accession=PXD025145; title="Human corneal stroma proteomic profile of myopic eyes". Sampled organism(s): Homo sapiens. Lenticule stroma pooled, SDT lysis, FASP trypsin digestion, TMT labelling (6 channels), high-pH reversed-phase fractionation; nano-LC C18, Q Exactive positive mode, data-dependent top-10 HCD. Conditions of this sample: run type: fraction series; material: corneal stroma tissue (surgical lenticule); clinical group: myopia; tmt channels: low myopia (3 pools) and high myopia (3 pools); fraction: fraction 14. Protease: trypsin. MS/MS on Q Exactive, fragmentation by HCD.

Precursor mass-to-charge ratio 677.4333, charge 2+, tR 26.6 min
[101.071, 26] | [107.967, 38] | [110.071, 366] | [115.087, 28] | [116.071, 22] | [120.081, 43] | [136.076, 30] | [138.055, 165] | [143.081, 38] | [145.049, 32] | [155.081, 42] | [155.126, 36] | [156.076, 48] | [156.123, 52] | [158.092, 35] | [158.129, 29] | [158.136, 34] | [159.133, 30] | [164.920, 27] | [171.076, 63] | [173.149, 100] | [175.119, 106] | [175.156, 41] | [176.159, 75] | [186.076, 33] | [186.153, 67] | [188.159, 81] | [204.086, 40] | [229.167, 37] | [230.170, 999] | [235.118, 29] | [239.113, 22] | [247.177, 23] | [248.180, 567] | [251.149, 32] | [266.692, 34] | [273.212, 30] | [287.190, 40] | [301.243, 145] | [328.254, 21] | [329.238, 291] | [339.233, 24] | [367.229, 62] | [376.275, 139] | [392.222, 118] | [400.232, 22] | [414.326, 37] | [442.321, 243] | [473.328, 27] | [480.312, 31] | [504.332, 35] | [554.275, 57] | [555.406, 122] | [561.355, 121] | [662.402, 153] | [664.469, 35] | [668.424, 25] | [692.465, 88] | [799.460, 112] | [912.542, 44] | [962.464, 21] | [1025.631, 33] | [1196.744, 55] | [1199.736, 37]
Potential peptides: {"(tmt)-VLLHTGQK(tmt)": 0.99}
Formula: C56[13C]8H110N14[15N]2O15
Precursor error: -1.9 ppm
Explained intensity: 54%
Backbone bonds with an ion: 7 of 7
From protein: Aldo-keto reductase family 1 member A1 (AKR1A1, P14550)
Taxon: Homo sapiens
Observed mass: 1352.852 Da
Peptide ends: one end was not made by the enzyme
Ions assigned: 376.275 [y1], 504.332 [y2], 561.355 [y3], 662.402 [y4], 799.460 [y5], 400.232 [y5++], 912.542 [y6], 1025.631 [y7], 329.238 [b1], 442.321 [b2], 555.406 [b3], 692.465 [b4], 301.243 [a1], 414.326 [a2], 664.469 [a4], 668.424 [precursor-H2O++], 101.071 [imm(Q)], 110.071 [imm(H)], 230.170 [tag ion]